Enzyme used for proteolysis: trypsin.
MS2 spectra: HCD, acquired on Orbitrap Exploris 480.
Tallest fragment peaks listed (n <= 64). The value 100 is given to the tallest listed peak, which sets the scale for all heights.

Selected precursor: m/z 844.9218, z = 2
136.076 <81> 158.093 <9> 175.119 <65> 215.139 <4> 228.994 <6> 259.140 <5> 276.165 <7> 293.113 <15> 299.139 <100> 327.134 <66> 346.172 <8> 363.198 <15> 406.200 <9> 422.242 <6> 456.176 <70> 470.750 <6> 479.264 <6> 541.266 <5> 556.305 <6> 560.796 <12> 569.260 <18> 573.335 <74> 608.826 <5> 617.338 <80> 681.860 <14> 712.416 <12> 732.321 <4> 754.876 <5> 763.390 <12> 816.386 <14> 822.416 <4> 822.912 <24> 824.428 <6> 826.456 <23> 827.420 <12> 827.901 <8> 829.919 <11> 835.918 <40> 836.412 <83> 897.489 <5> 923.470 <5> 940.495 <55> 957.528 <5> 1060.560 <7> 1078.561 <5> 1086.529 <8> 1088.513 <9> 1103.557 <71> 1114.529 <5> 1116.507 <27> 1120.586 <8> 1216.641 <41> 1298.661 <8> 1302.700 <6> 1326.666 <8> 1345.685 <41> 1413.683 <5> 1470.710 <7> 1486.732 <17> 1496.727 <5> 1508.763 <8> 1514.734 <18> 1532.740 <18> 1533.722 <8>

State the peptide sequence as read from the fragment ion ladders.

A precursor at m/z 844.9218 with charge 2+ means a neutral mass of 1687.829 Da.

y series, C-terminal residue first, counted from water plus a proton (19.018):
y1 175.119: +156.101 = R
y2 276.165: +101.046 = T
y3 363.198: +87.033 = S
y5 573.335: +210.137 = maybe L/I + P; order not shown
y ion 957.528: +384.193 = a gap, not read here
y ion 1120.586: +163.058 = Y
Gap from the last y ion to MH+: 568.25 = a gap, not read here

b ions read from the N-terminal end; the starting point is a proton (1.007):
b2 327.134: +326.127 = possibly Y + Y
b3 456.176: +129.042 = E
b4 569.260: +113.084 = L/I
b5 732.321: +163.061 = Y
b ion 1116.507: +384.186 = a gap, not read here
b ion 1413.683: +297.176 = a gap, not read here
b ion 1514.734: +101.051 = T
MH+ minus water minus the last b ion: 156.09 = R

Result: [gap 326.127]ELY[gap 384.186][gap 210.137]STR, incomplete where a mass is shown. Leu and Ile weigh the same, so both are written L.

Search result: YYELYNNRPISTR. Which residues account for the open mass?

326.127 = YY (calculated 326.127)
384.186 = NNR (calculated 384.187)
210.137 = PI (calculated 210.137)
Whole peptide: calculated 1687.832 Da, measured 1687.829.

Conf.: high
Assignments: 299.139 is a2, 836.412 is precursor-NH3^2+, 136.076 is immonium Y, 617.338 is y10^2+, 573.335 is y5, 1103.557 is y9-NH3, 456.176 is b3, 327.134 is b2, 175.119 is y1, 940.495 is y8-NH3, 1216.641 is y10-NH3, 1345.685 is y11-NH3, 835.918 is precursor-H2O^2+, 1116.507 is b8, 826.456 is y7-NH3, 569.260 is b4, 1514.734 is b12, 1486.732 is a12, 293.113 is int. YE, 363.198 is y3, 681.860 is y11^2+, 763.390 is y12^2+, 560.796 is y9^2+, 712.416 is y6-NH3, 158.093 is y1-NH3, 1088.513 is a8, 406.200 is int. YEL, 346.172 is y3-NH3, 1120.586 is y9, 276.165 is y2, 422.242 is y7^2+, 479.264 is y8^2+, 470.750 is y8-NH3^2+, 556.305 is y5-NH3, 1413.683 is b11, 541.266 is a4, 754.876 is y12-NH3^2+, 259.140 is y2-NH3, 608.826 is y10-NH3^2+, 1496.727 is b12-H2O, 957.528 is y8, 732.321 is b5